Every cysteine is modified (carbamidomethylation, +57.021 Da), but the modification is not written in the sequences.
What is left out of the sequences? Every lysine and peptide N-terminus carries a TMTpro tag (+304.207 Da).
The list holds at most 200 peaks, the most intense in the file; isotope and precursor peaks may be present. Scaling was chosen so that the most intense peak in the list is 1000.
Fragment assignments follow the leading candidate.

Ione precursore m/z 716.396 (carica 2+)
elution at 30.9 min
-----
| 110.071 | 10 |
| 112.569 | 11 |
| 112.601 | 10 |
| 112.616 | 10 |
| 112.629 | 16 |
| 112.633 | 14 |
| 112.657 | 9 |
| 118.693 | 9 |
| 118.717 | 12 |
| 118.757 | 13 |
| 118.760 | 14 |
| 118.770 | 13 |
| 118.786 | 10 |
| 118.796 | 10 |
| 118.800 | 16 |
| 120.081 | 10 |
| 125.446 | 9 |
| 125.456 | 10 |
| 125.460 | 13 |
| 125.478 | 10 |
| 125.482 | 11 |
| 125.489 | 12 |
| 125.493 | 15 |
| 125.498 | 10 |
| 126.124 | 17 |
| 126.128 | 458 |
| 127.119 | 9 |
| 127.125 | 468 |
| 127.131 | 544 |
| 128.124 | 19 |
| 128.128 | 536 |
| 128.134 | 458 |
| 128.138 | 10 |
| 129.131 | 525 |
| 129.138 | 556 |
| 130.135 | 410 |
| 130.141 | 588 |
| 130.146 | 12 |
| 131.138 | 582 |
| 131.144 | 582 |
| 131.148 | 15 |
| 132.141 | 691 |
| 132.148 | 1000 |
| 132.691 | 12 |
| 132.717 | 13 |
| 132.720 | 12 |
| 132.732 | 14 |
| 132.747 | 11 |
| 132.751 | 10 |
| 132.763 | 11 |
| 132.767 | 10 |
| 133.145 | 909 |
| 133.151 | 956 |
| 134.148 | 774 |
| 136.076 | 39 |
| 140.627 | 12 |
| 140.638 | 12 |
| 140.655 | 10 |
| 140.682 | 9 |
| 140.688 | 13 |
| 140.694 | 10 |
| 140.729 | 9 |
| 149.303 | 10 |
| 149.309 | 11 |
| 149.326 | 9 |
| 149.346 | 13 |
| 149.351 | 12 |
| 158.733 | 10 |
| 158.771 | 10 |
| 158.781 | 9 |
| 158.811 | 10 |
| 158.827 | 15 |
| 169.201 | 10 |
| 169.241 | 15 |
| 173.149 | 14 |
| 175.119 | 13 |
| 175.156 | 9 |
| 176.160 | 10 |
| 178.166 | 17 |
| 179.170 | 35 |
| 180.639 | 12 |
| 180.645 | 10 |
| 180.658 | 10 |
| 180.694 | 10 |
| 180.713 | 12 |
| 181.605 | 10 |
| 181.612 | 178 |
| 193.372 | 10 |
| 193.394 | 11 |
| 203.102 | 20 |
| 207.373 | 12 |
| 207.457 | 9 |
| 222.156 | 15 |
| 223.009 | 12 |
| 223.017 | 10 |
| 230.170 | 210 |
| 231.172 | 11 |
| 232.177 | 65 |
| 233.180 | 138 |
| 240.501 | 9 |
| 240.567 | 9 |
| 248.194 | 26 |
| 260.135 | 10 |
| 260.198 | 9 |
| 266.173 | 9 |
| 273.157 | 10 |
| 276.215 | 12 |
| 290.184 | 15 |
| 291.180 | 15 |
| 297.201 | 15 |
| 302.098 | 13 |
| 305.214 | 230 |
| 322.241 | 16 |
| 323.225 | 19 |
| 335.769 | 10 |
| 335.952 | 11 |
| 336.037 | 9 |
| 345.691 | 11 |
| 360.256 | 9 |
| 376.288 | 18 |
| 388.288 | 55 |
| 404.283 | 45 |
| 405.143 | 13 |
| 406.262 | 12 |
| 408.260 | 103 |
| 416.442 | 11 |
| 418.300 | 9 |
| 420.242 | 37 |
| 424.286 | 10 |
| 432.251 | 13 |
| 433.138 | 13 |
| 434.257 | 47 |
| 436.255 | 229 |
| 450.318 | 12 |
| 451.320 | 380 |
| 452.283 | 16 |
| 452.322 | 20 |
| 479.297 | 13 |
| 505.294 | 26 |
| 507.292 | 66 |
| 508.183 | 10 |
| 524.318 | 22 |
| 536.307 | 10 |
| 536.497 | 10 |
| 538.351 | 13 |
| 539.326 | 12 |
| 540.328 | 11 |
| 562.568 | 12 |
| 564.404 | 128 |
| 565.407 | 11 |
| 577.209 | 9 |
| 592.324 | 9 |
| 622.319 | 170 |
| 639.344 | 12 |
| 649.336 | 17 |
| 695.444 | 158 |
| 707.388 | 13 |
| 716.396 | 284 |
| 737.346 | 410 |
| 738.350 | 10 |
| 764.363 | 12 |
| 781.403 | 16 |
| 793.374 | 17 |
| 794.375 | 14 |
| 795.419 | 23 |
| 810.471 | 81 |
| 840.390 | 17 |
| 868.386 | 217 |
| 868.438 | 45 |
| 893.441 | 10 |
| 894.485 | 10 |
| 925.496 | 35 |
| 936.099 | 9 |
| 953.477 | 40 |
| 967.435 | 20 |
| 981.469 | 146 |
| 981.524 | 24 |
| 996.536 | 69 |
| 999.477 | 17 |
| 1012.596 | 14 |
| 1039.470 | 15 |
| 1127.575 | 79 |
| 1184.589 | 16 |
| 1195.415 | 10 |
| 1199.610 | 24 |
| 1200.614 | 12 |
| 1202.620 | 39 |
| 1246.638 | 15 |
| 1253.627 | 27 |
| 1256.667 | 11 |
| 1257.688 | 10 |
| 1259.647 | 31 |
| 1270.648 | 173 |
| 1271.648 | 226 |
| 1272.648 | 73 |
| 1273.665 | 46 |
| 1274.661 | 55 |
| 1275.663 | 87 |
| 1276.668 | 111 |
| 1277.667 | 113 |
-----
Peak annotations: [(451.32, "y1 +K"), (564.40, "y2 +L"), (695.44, "y3 +M"), (810.47, "y4 +D"), (925.50, "y5 +D"), (996.54, "y6 +A"), (436.26, "b1 +M"), (507.29, "b2 +A"), (622.32, "b3 +D"), (737.35, "b4 +D"), (868.39, "b5 +M"), (981.47, "b6 +L"), (408.26, "a1"), (479.30, "a2"), (840.39, "a5"), (953.48, "a6"), (707.39, "precursor-H2O++"), (716.40, "precursor++"), (302.10, "int ADD"), (433.14, "int ADDM"), (305.21, "tag ion"), (126.12, "tag reporter"), (126.13, "tag reporter"), (127.12, "tag reporter"), (127.13, "tag reporter"), (127.13, "tag reporter"), (128.12, "tag reporter"), (128.13, "tag reporter"), (128.13, "tag reporter"), (128.14, "tag reporter"), (129.13, "tag reporter"), (129.14, "tag reporter"), (130.14, "tag reporter"), (130.14, "tag reporter"), (130.15, "tag reporter"), (131.14, "tag reporter"), (131.14, "tag reporter"), (131.15, "tag reporter"), (132.14, "tag reporter"), (132.15, "tag reporter"), (133.15, "tag reporter"), (133.15, "tag reporter"), (134.15, "tag reporter"), (452.32, "y1 M+1"), (565.41, "y2 M+1"), (738.35, "b4 M+1")]
Putative peptide: MADDMLK (0.99)
Mods: only the fixed ones
Calculated mass: 1430.7759 Da
Backbone bonds with an ion: 6 of 6
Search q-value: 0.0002
Source protein: 2-amino-3-ketobutyrate coenzyme A ligase, mitochondrial (GCAT, O75600)
Protein positions: 362-368
Neutral mass: 1430.777 Da

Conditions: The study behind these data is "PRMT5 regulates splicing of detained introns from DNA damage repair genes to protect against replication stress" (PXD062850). The sample is from Homo sapiens. Conditions of this sample: material: Merkel cell carcinoma cells. Digested with trypsin. The measurements used Orbitrap Eclipse as the mass spectrometer and HCD for fragmentation.